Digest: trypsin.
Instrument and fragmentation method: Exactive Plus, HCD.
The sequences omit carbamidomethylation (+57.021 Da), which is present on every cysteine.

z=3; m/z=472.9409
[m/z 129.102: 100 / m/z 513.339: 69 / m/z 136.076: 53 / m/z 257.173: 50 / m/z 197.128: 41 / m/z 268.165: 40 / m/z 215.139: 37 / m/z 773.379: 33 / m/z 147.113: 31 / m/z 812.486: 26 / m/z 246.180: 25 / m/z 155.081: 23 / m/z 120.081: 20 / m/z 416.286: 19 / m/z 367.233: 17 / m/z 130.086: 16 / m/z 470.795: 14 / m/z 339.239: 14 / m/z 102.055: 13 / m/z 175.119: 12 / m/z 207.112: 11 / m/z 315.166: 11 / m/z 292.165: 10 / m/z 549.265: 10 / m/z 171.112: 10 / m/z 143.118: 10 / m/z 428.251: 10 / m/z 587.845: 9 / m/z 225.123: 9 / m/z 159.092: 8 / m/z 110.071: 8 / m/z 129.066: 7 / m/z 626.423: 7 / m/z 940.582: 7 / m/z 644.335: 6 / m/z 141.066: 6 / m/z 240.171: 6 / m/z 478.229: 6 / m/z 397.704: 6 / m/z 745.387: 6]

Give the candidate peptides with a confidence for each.
ELAYKGELPGIVK
Estimated confidence: 0.99

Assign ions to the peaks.
129.102 = y1-H2O+, 513.339 = y5+, 136.076 = Imm-Y, 257.173 = y5++, 268.165 = LPG internal, 215.139 = a2+, 773.379 = b7-H2O+, 147.113 = y1+, 812.486 = y8+, 246.180 = y2+, 155.081 = PG internal, 416.286 = y4+, 367.233 = PGIV internal, 130.086 = y1-NH3+, 470.795 = y9++, 102.055 = a1+, 315.166 = KGE internal, 292.165 = YK internal, 171.112 = GI internal, 143.118 = GI-CO internal, 428.251 = KGEL internal, 587.845 = y11++, 225.123 = b2-H2O+, 626.423 = y6+, 940.582 = y9+, 644.335 = b6-H2O+, 478.229 = YKGE internal

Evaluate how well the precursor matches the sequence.
theoretical_mz=472.9414; error=-1.1 ppm.

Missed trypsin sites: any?
The count is 1, after K5.

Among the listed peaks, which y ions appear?
y1, y2, y4, y5, y6, y8, y9 and y11.

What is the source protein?
Small ribosomal subunit protein uS14 (rpsZ, Q2RFR0), residues 46 to 58.